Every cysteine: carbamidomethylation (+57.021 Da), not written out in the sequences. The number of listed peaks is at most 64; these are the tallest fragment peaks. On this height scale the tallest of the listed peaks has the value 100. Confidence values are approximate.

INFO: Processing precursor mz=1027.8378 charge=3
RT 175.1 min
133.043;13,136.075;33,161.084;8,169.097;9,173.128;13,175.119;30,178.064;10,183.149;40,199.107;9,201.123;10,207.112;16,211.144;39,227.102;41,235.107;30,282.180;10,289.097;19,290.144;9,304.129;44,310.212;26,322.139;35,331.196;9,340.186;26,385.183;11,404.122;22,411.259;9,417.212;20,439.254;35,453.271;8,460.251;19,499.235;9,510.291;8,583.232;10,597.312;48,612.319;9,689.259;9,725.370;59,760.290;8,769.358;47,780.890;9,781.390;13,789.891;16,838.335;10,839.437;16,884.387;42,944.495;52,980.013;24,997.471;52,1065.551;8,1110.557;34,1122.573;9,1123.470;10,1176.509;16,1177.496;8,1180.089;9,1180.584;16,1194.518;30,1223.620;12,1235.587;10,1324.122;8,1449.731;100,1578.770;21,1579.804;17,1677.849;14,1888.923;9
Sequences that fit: {"YASICQDN(deam)GLAPIVEPEILLDGDHGIDR": "75%"}
Peak labels: {"1449.731": "y13", "725.370": "y13^2+", "944.495": "y17^2+", "997.471": "y9", "597.312": "y5", "769.358": "y7", "304.129": "b3-18", "884.387": "y8", "227.102": "EP internal", "183.149": "PI-28 internal", "211.144": "PI internal", "322.139": "b3", "439.254": "PIVE internal", "1110.557": "y10", "136.075": "imm. Y", "235.107": "b2", "175.119": "y1", "1194.518": "b11", "310.212": "PIV internal", "340.186": "PEI internal", "980.013": "y18^2+", "404.122": "CQD internal", "1578.770": "y14", "417.212": "b4-18", "289.097": "CQ internal", "460.251": "y4", "1176.509": "b11-18", "789.891": "y14^2+", "207.112": "a2", "839.437": "y15^2+", "1180.584": "y22^2+ 13C", "1677.849": "y15", "133.043": "imm. C(cam)", "173.128": "SI-28 internal", "781.390": "y14-18^2+ 13C", "1223.620": "y11", "385.183": "y7^2+", "1123.470": "b10", "201.123": "SI internal", "838.335": "b7", "282.180": "LAP internal", "199.107": "EP-28 internal", "612.319": "y11^2+", "169.097": "AP internal", "290.144": "y2", "1180.089": "y22^2+", "780.890": "y14-18^2+", "1122.573": "y21^2+", "499.235": "y9^2+", "453.271": "PEIL internal", "1324.122": "y24^2+", "1177.496": "b11-17"}

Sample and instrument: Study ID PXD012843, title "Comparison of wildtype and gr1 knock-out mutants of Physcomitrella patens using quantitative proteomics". The biological material was derived from Physcomitrium patens. The study asks how loss of the plastid/mitochondrial glutathione reductase GR1 affects the moss proteome and redox balance. Wild-type background (redox sensor line) and gr1 knockout protonema were metabolically labelled with 15N and mixed, under low light or after 1 h of high light, with one label swap per light condition. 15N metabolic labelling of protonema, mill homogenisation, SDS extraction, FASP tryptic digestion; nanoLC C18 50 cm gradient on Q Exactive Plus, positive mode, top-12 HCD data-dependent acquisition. Experimental condition: material: protonema; treatment: high light; time: 1 h; mixed genotypes: wild type background (plastid roGFP2 sensor line) and gr1 knockout. Digestion of the proteins employed trypsin. The method of fragmentation was HCD.